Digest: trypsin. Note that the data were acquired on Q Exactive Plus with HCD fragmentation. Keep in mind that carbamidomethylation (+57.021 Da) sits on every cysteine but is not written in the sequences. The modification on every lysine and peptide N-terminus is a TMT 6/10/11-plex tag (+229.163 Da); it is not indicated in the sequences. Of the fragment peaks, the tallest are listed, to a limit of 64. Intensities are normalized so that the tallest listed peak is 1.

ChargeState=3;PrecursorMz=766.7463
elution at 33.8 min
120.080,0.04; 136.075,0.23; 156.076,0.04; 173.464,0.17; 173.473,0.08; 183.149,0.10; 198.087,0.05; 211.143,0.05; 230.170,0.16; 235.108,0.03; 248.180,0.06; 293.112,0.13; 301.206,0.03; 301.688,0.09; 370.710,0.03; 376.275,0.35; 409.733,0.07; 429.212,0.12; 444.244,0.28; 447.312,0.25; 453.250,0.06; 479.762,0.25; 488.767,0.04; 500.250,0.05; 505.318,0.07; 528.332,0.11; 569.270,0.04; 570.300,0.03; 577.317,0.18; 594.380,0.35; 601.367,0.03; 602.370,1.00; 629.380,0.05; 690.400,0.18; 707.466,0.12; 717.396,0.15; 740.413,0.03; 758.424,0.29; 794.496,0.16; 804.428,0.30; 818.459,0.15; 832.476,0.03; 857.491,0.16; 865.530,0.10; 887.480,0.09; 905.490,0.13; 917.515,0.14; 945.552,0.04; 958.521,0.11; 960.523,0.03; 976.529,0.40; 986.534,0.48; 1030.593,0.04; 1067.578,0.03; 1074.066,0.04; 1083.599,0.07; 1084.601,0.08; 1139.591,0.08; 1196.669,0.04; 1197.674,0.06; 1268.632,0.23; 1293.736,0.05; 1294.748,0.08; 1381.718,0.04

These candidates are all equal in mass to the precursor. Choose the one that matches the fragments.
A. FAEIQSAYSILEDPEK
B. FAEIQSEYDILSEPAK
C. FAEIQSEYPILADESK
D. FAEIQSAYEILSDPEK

Final answer: D, FAEIQSAYEILSDPEK.

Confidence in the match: 99%
Marked peaks:
602.370  y3
976.529  b7
376.275  y1
804.428  y5
1268.632  b9
136.075  imm. Y
577.317  b3
690.400  b4
230.170  intact tag
717.396  y4
818.459  b5
917.515  y6
905.490  b6
293.112  int YE
958.521  b7-H2O
301.688  y3^2
887.480  b6-H2O
1139.591  b8
505.318  y2
120.080  imm. F
1030.593  y7
1381.718  b10
235.108  int AY